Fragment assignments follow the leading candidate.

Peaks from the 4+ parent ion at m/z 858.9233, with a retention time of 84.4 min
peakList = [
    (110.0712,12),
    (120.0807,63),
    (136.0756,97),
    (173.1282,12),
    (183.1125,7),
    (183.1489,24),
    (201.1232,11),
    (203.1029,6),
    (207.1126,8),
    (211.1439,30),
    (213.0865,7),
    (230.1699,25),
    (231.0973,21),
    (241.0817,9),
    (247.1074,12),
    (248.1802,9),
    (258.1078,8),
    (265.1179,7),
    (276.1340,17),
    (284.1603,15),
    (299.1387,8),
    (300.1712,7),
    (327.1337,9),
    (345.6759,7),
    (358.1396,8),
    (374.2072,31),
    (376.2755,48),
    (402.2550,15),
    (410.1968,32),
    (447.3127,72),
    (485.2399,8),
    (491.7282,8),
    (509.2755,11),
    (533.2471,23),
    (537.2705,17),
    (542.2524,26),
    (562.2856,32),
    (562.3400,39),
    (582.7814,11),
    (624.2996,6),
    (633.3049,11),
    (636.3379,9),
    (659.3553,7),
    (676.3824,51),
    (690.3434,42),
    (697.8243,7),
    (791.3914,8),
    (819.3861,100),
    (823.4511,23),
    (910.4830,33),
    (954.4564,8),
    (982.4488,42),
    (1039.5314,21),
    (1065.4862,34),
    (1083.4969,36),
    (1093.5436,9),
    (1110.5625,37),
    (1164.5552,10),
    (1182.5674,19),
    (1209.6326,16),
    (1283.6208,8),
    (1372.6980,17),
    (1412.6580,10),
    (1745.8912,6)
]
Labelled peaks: y1 +K[+229.1629] at 376.2755; y2 +A at 447.3127; y3 +D at 562.3400; y4 +N at 676.3824; y5 +F at 823.4511; y6 +S at 910.4830; y7 +E at 1039.5314; y8 +A at 1110.5625; y9 +V at 1209.6326; y10 +Y at 1372.6980; y13 +PLY at 1745.8912; b2 +[+229.1629]-TA at 402.2550; b3 +C[+57.0215] at 562.2856; b4 +Q at 690.3434; b5 +E at 819.3861; b6 +Y at 982.4488; b7 +T at 1083.4969; b8 +V at 1182.5674; b9 +T at 1283.6208; b10 +E at 1412.6580; y4-17 at 659.3553; y8-17 at 1093.5436; b7-18 at 1065.4862; b8-18 at 1164.5552; a5 at 791.3914; a6 at 954.4564; TV-28 internal at 173.1282; TV-18 internal at 183.1125; PL-28 internal at 183.1489; TV internal at 201.1232; TE-28 internal at 203.1029; PL internal at 211.1439; TE-18 internal at 213.0865; TE internal at 231.0973; YT-18 internal at 247.1074; QE internal at 258.1078; YT internal at 265.1179; FQ internal at 276.1340; YY-28 internal at 299.1387; YY internal at 327.1337; PLY internal at 374.2072; PLYY internal at 537.2705; PLYYV internal at 636.3379; F immonium at 120.0807; Y immonium at 136.0756; whole tag at 230.1699
Candidate peptides:
1. [+229.1629]-TAC[+57.0215]QEYTVTEFQPLYYVAESFNDAK[+229.1629]: 0.99
Elemental formula: C150[13C]8H232N32[15N]2O49S
Precursor error: +0.1 ppm
Matched intensity: 84%
Backbone bonds with an ion: 20 of 24
Protein's organism: Mus musculus
Neutral mass: 3431.664 Da
Order not fixed by the main ion series: T1-A2, F11-Q12, P13-Y15

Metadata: Sampled organism(s): Mus musculus. Proteins were digested with trypsin. Fragmentation: HCD; instrument: Orbitrap Exploris 240.